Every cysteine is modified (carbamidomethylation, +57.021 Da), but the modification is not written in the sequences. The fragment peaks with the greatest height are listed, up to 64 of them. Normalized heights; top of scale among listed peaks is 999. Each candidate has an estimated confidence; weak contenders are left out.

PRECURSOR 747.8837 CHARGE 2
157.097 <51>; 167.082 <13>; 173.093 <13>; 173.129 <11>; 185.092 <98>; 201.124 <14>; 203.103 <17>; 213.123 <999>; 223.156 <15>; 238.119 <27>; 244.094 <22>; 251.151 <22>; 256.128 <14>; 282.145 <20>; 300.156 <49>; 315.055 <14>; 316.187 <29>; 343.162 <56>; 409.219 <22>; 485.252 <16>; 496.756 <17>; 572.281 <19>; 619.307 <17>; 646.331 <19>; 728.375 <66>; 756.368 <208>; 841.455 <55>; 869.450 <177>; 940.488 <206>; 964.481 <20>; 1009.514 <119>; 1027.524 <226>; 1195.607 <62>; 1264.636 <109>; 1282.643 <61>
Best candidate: VDQIYHLASPASPP - almost certain, 99%
Mods: none; Theoretical neutral mass: 1493.7514 Da; Explained intensity: 94%; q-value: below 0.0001; From protein: UDP-glucuronic acid decarboxylase 1 (Uxs1, Q91XL3); Protein positions: 153-166; Measured neutral mass: 1493.753 Da; Residues whose order the peaks leave open: V1-Q3, I4-Y5, P10-A11
Fragment matches: 157.097 = int(SP-CO), 167.082 = int(SP-H2O), 185.092 = int(SP), 213.123 = y2, 223.156 = int(HL-CO), 238.119 = int(ASP-H2O), 244.094 = int(DQ), 251.151 = int(HL), 256.128 = int(ASP), 282.145 = y3-H2O, 300.156 = y3, 343.162 = b3, 409.219 = int(HLAS), 485.252 = int(YHLA), 619.307 = b5, 728.375 = a6, 756.368 = b6, 841.455 = a7, 869.450 = b7, 940.488 = b8, 1009.514 = b9-H2O, 1027.524 = b9, 1195.607 = b11, 1264.636 = b12-H2O, 1282.643 = b12

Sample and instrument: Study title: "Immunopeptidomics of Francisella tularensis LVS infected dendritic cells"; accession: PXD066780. Digestion: none; peptides measured without protease treatment. The instrument used was Q Exactive.